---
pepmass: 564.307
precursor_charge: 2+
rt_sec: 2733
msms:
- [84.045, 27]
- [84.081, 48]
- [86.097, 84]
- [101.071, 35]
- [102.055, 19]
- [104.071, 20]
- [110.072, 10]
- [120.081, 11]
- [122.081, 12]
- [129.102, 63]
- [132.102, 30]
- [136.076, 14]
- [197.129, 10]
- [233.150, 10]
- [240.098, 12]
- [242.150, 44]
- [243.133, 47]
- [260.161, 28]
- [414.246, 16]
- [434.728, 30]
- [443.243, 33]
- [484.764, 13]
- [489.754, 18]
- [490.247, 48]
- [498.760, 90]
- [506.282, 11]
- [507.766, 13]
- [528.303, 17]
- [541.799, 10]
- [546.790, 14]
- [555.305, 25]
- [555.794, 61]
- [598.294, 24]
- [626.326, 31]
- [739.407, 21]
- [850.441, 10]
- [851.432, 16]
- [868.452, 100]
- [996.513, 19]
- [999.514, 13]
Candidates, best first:
1. KERPDLEQL - 0.99
Chemical formula: C48H82N14O17 | Calculated mass: 1126.5982 Da | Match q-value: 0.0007 | Taxon: Homo sapiens | Neutral mass: 1126.599 Da
Marked peaks:
mz,ion
84.045,immonium E-H2O
84.081,immonium K-NH3
86.097,immonium L/I
101.071,immonium Q
102.055,immonium E
132.102,y1
242.150,y2-H2O
243.133,y2-NH3
260.161,y2
414.246,b3
434.728,b7 2+
489.754,b8-H2O 2+
490.247,b8-NH3 2+
498.760,b8 2+
555.305,prec-H2O 2+
555.794,prec-NH3 2+
626.326,b5
739.407,b6
850.441,b7-H2O
851.432,b7-NH3
868.452,b7
996.513,b8
999.514,y8

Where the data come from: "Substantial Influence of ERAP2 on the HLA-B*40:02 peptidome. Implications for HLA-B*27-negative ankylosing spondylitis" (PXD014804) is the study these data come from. The biological source of the sample is Homo sapiens. Keep in mind that nobody digested this sample with a protease before measuring it. The mass spectrometer used was Q Exactive, with HCD as the fragmentation method.